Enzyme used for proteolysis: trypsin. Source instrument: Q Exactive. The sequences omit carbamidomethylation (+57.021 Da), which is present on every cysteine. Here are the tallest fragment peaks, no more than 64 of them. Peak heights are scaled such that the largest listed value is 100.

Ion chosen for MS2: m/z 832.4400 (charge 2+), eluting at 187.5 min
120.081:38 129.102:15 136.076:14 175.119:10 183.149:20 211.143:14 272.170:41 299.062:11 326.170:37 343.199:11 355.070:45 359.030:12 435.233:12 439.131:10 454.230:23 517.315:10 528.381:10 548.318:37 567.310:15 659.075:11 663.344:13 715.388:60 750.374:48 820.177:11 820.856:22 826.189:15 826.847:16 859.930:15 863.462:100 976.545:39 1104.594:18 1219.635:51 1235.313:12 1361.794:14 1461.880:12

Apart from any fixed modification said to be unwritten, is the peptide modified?
No reportable modification.

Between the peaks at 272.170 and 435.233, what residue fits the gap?
Observed difference: 163.063. Matching residue: tyrosine (Y). Residue mass: 163.063.

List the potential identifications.
FSPLDQILSDIYPR
Confidence in the match: secure, 99%
Alternatives: none close

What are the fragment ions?
120.08 -> immonium F, 136.08 -> immonium Y, 175.12 -> y(1), 183.15 -> internal PL-CO, 211.14 -> internal PL, 272.17 -> y(2), 326.17 -> internal PLD, 435.23 -> y(3), 454.23 -> internal PLDQ, 548.32 -> y(4), 567.31 -> internal PLDQI, 663.34 -> y(5), 715.39 -> y(12)²⁺, 750.37 -> y(6), 863.46 -> y(7), 976.55 -> y(8), 1104.59 -> y(9), 1219.64 -> y(10)

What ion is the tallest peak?
The signal at m/z 863.462 corresponds to y(7), namely the last 7 residues (LSDIYPR), charge 1+.

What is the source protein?
Yeast SEC homolog (sec-24.2, Q23368), residues 831 to 844.